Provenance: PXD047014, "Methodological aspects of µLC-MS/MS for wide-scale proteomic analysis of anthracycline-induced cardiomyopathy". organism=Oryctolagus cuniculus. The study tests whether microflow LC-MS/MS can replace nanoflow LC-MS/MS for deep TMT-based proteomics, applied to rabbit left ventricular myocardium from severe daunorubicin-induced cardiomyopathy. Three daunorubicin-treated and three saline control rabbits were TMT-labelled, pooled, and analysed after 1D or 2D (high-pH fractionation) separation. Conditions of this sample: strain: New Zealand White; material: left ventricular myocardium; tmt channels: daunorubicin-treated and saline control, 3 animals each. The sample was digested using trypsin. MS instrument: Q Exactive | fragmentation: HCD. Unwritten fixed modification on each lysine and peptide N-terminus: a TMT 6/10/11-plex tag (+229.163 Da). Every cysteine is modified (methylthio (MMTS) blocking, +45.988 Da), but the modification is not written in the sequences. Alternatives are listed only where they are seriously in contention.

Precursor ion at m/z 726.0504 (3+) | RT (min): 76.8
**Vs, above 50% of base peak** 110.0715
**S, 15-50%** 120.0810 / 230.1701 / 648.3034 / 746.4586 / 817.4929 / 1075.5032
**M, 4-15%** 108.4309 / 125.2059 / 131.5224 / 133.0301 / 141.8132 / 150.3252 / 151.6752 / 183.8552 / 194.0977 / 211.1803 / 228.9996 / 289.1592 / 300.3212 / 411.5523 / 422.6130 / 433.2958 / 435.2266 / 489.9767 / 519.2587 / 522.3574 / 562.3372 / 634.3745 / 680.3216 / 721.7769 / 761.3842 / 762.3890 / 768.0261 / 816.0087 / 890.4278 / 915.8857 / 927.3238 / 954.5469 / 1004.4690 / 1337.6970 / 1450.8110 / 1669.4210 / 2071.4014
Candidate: SSDEIENAFHALAEGK - 99%
Modifications: only the fixed ones
Molecular formula: C89[13C]8H152N22[15N]2O32
Precursor error: +3.7 ppm
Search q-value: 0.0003
Species: Oryctolagus cuniculus
Measured neutral mass: 2175.129 Da
Order not fixed by the main ion series: S1-D3, L12-A13, G15-K16
Ions assigned: 433.2958 = y2, 562.3372 = y3, 746.4586 = y5, 817.4929 = y6, 954.5469 = y7, 519.2587 = b3, 648.3034 = b4, 761.3842 = b5, 890.4278 = b6, 1004.4690 = b7, 1075.5032 = b8, 680.3216 = b10^2+, 110.0715 = Imm-H, 120.0810 = Imm-F, 230.1701 = cleaved tag